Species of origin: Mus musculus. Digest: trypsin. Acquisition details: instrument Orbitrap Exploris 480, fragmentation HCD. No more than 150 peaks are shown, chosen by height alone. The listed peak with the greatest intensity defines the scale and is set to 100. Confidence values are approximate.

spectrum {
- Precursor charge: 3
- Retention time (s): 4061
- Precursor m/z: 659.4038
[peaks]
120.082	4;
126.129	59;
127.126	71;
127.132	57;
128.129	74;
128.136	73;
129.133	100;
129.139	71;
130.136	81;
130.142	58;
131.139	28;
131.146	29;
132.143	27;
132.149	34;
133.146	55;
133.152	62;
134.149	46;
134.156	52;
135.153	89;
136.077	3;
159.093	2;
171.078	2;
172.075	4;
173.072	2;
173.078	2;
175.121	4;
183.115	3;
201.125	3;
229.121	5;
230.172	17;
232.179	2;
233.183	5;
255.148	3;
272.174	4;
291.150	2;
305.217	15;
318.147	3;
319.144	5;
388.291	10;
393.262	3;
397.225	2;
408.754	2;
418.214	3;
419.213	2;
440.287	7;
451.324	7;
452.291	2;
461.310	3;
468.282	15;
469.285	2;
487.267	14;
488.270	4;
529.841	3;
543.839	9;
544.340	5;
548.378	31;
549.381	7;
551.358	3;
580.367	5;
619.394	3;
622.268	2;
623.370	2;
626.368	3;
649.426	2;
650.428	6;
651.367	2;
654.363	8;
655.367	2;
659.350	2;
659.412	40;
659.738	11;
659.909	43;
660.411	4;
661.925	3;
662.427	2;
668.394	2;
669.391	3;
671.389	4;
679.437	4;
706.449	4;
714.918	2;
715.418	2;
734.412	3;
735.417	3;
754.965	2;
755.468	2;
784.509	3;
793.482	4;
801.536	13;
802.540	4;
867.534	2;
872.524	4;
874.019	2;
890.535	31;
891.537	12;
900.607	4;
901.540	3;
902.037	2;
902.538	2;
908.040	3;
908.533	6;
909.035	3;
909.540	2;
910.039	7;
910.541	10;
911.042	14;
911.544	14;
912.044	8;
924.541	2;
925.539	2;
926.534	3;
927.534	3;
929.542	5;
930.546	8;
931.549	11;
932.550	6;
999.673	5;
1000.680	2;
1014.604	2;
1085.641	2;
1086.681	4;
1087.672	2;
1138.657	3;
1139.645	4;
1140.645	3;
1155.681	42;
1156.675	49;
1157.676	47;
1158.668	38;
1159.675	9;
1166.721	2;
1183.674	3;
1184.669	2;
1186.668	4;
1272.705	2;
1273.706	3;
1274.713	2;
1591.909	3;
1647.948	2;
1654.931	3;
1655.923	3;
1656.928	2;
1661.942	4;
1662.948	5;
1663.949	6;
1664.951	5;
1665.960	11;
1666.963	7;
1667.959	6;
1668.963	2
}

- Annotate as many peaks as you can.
  m/z 451.324: y1
m/z 548.378: y2
m/z 649.426: y3
m/z 706.449: y4
m/z 793.482: y5
m/z 890.535: y6
m/z 661.925: y7^2
m/z 754.965: y8^2
m/z 468.282: b1
m/z 654.363: b2
m/z 543.839: b3^2
m/z 714.918: b7^2
m/z 872.524: y6-H2O
m/z 440.287: a1
m/z 626.368: a2
m/z 136.077: Y immonium
m/z 159.093: W immonium
m/z 305.217: whole tag
m/z 126.129: reporter ion
m/z 127.126: reporter ion
m/z 127.132: reporter ion
m/z 128.129: reporter ion
m/z 128.136: reporter ion
m/z 129.133: reporter ion
m/z 129.139: reporter ion
m/z 130.136: reporter ion
m/z 130.142: reporter ion
m/z 131.139: reporter ion
m/z 131.146: reporter ion
m/z 132.143: reporter ion
m/z 132.149: reporter ion
m/z 133.146: reporter ion
m/z 133.152: reporter ion
m/z 134.149: reporter ion
m/z 134.156: reporter ion
m/z 135.153: reporter ion
m/z 469.285: b1+i
m/z 544.340: b3^2+i
m/z 549.381: y2+i
m/z 655.367: b2+i
m/z 662.427: y7^2+i
m/z 715.418: b7^2+i
m/z 755.468: y8^2+i
m/z 891.537: y6+i

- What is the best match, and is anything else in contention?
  {"[+304.2071]-YWK[+304.2071]PSGTPK[+304.2071]": "confident"}